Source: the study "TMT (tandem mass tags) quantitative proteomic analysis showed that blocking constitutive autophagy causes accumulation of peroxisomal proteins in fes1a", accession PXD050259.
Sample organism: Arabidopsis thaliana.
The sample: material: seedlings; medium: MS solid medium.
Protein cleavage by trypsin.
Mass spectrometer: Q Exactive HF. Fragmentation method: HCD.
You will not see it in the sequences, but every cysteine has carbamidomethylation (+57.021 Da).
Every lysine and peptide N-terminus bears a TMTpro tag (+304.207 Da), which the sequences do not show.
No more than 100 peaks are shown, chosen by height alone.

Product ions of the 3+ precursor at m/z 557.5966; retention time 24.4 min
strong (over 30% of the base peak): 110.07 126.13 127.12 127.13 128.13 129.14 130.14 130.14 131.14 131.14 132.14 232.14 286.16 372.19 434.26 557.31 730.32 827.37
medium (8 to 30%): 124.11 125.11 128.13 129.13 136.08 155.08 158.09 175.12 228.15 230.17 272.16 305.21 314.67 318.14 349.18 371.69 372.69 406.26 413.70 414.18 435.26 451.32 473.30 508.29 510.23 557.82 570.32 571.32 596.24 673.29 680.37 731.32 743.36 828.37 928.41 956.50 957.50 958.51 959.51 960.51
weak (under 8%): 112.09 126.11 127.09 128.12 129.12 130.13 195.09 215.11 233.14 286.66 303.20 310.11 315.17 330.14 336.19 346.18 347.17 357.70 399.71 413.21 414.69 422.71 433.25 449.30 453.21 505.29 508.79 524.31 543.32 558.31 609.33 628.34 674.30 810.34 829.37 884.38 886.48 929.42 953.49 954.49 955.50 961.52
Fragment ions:
175.12  y1 +R
232.14  y2 +G
347.17  y3 +D
510.23  y4 +Y
673.29  y5 +Y
730.32  y6 +G
827.37  y7 +P
414.18  y7²⁺
928.41  y8 +T
434.26  b1 +E
571.32  b2 +H
286.16  b2²⁺
628.34  b3 +G
314.67  b3²⁺
743.36  b4 +N[+0.9840]
372.19  b4²⁺
422.71  b5²⁺ +T
158.09  y1-NH3
215.11  y2-NH3
330.14  y3-NH3
810.34  y7-NH3
413.70  b5-H2O²⁺
406.26  a1
543.32  a2
127.09  internal PG-CO
155.08  internal PG
195.09  internal HG
310.11  internal HGN[+0.9840]
318.14  internal PGY
596.24  internal PGYYD
110.07  H immonium
112.09  R-NH3 immonium
136.08  Y immonium
305.21  whole tag
126.13  reporter
127.12  reporter
127.13  reporter
128.13  reporter
128.13  reporter
129.13  reporter
129.14  reporter
130.14  reporter
130.14  reporter
131.14  reporter
131.14  reporter
132.14  reporter
233.14  y2 M+1
286.66  b2²⁺ M+1
315.17  b3²⁺ M+1
372.69  b4²⁺ M+1
414.69  y7²⁺ M+1
435.26  b1 M+1
674.30  y5 M+1
731.32  y6 M+1
828.37  y7 M+1
829.37  y7 M+2
929.42  y8 M+1
Potential peptides: {"EHGN[+0.9840]TPGYYDGR": "firm, 99%"}
Elemental formula: C66[13C]7H104N18[15N]2O25
Intensity explained: 78%
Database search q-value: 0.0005
Stretches of unproven order: none